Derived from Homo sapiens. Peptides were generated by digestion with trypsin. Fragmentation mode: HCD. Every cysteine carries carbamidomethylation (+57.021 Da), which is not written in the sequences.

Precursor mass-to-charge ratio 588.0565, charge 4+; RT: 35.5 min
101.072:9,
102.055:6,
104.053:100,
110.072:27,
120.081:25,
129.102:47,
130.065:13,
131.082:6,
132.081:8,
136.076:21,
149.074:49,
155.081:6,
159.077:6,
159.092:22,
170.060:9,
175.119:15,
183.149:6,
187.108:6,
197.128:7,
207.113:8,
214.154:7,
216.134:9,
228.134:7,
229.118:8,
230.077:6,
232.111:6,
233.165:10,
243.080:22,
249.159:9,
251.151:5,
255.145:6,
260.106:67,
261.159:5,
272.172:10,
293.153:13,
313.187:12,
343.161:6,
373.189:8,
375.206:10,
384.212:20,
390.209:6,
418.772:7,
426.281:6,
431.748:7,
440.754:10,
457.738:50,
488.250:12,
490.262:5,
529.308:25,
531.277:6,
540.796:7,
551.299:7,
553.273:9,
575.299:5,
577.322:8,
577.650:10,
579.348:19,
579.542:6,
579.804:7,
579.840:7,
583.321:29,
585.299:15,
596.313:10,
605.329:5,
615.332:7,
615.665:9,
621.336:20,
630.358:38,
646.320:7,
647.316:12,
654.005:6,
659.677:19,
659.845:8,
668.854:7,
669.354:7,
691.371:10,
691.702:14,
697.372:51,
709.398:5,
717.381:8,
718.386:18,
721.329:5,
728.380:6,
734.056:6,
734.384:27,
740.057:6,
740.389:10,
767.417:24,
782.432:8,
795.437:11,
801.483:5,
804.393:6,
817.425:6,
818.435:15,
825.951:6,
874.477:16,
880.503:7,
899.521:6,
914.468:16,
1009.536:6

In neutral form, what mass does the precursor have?
Subtract 1.00728 from the m/z and multiply the result by 4: 2348.197 Da.

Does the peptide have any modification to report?
No.

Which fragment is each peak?
- y1 +R, 175.119
- y2 +P, 272.172
- y5 +GSL, 529.308
- y6 +T, 630.358
- y7 +H, 767.417
- y7^2+, 384.212
- y8 +L, 880.503
- y8^2+, 440.754
- y9 +E, 1009.536
- y10^2+ +A, 540.796
- y12^2+ +QQ, 668.854
- y13^2+ +V, 718.386
- y14^2+ +K, 782.432
- y15^2+ +S, 825.951
- y16^2+ +P, 874.477
- y16^3+, 583.321
- y17^3+ +N, 621.336
- y18^3+ +D, 659.677
- y19^3+ +L, 697.372
- y20^3+ +Q, 740.057
- b2 +MQ, 260.106
- b3 +L, 373.189
- y2-NH3, 255.145
- y4-NH3^2+, 228.134
- y7-H2O^2+, 375.206
- y8-H2O^2+, 431.748
- y11-NH3^2+, 596.313
- y12-H2O^2+, 659.845
- b2-NH3, 243.080
- a2, 232.111
- internal-TG-CO, 131.082
- internal-TG, 159.077
- internal-SK, 216.134
- internal-LD, 229.118
- internal-DN, 230.077
- internal-LH, 251.151
- internal-PSK, 313.187
- internal-LDN, 343.161
- imm(Q), 101.072
- imm(E), 102.055
- imm(M), 104.053
- imm(H), 110.072
- y12^2+ iso1, 669.354
- y20^3+ iso1, 740.389

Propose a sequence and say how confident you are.
MQLDNPSKVQQAELHTGSLPR
Confidence in the match: 99%

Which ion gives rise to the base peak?
The peak at m/z 104.053 is assigned to imm(M), which represents the immonium ion of methionine.

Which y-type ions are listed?
y1, y2, y5, y6, y7, y8, y9, y10, y12, y13, y14, y15, y16, y17, y18, y19 and y20.

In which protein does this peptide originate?
Acetyl-CoA carboxylase 1 (ACACA, Q13085), residues 818 to 838.